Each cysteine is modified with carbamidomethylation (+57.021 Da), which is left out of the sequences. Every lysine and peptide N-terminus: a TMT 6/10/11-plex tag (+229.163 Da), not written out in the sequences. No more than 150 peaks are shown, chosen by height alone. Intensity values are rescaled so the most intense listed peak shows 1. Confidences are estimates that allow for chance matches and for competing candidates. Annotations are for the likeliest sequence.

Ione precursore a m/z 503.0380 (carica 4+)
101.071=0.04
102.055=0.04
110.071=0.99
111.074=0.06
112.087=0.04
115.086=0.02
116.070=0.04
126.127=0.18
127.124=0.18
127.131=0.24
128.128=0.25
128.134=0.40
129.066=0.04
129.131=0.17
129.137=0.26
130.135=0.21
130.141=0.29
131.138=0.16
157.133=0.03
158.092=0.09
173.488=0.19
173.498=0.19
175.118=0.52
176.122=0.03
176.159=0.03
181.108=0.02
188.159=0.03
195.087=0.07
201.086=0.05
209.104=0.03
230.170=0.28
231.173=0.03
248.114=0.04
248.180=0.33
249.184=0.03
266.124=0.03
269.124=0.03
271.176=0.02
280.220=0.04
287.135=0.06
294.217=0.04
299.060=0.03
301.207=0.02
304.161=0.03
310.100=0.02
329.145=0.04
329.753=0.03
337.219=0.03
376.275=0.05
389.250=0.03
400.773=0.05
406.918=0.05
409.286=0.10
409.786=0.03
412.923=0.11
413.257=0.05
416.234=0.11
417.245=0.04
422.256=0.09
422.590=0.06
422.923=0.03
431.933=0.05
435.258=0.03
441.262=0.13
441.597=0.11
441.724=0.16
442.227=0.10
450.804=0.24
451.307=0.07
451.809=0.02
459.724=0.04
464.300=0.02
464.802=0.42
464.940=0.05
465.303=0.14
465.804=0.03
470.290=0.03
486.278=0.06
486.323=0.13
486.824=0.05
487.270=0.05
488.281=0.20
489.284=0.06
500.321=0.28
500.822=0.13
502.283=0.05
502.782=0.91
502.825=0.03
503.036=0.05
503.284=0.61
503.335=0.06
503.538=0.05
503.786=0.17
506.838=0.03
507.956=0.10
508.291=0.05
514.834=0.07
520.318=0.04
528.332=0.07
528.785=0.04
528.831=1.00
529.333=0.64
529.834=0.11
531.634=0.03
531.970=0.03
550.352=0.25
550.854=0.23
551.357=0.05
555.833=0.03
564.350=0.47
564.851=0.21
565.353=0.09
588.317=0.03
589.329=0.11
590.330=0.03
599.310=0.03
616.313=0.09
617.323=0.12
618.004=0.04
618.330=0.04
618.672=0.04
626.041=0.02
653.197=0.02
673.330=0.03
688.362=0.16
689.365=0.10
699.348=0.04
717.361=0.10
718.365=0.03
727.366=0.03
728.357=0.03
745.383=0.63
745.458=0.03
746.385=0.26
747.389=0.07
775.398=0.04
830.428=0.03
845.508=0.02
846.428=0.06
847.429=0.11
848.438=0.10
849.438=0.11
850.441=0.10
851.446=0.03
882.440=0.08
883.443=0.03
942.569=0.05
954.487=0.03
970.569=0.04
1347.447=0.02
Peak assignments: 175.118 y1, 304.161 y2, 417.245 y3, 488.281 y4, 617.323 y5, 688.362 y6, 745.383 y7, 882.440 y8, 441.724 y8++, 294.217 b1++, 400.773 b4++, 464.802 b5++, 500.321 b6++, 528.831 b7++, 564.350 b8++, 422.256 b9+++, 441.262 b10+++, 464.940 b11+++, 507.956 b12+++, 531.634 b13+++, 158.092 y1-NH3, 287.135 y2-NH3, 599.310 y5-H2O, 727.366 y7-H2O, 728.357 y7-NH3, 520.318 b7-NH3++, 555.833 b8-NH3++, 503.036 parent++++, 129.066 int AG, 181.108 int AH-CO, 195.087 int HG, 201.086 int AE, 209.104 int AH, 266.124 int GAH, 329.145 int GAEA, 101.071 Q immonium, 102.055 E immonium, 110.071 H immonium, 112.087 R-NH3 immonium, 230.170 cleaved tag, 126.127 reporter ion, 127.124 reporter ion, 127.131 reporter ion, 128.128 reporter ion, 128.134 reporter ion, 129.131 reporter ion, 129.137 reporter ion, 130.135 reporter ion, 130.141 reporter ion, 131.138 reporter ion, 111.074 H immonium isotope, 176.122 y1 isotope, 231.173 cleaved tag isotope, 422.590 b9+++ isotope, 422.923 b9+++ 2nd isotope, 441.597 b10+++ isotope, 442.227 y8++ isotope, 465.303 b5++ isotope, 465.804 b5++ 2nd isotope, 489.284 y4 isotope, 500.822 b6++ isotope, 508.291 b12+++ isotope, 529.333 b7++ isotope, 529.834 b7++ 2nd isotope, 531.970 b13+++ isotope, 564.851 b8++ isotope, 565.353 b8++ 2nd isotope, 618.330 y5 isotope, 689.365 y6 isotope, 746.385 y7 isotope, 747.389 y7 2nd isotope, 883.443 y8 isotope
Interpretation: KVGGQAGAHGAEALER
Match confidence: near certain, 99%
Lower-ranked matches: n/a
Formula: C80[13C]8H147N25[15N]2O26 | Monoisotopic mass: 2008.1220 Da | Error: +0.5 ppm | Bonds covered: 13 of 15 | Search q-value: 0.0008

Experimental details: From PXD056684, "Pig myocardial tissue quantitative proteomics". The origin of the sample is Sus scrofa domesticus. Experimental condition: strain: Large White; material: myocardial tissue. The protease here was trypsin. The measurements used Orbitrap Fusion as the mass spectrometer and HCD for fragmentation.